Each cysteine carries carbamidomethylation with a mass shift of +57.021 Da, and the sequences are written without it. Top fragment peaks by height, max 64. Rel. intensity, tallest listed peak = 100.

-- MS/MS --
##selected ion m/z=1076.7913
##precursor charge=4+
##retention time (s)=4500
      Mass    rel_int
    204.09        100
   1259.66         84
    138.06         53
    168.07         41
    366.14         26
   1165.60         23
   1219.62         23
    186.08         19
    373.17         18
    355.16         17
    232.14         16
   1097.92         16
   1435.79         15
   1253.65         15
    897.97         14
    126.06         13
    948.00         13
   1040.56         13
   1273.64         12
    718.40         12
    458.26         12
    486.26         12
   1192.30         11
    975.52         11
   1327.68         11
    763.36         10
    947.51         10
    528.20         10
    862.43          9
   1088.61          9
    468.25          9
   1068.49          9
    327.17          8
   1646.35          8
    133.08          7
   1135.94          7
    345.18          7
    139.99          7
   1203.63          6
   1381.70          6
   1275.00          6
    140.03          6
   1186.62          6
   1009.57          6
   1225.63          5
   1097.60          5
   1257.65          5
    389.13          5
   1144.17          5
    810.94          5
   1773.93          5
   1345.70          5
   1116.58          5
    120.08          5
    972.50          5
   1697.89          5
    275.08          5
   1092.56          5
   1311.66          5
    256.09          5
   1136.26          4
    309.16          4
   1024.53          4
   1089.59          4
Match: unidentified
Observed mass: 4303.136 Da

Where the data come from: Species sampled: Danio rerio. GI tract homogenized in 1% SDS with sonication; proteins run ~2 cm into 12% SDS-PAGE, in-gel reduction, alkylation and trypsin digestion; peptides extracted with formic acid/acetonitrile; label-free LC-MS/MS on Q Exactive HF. The protein sample was treated with trypsin for digestion. MS instrument: Q Exactive HF | fragmentation: HCD.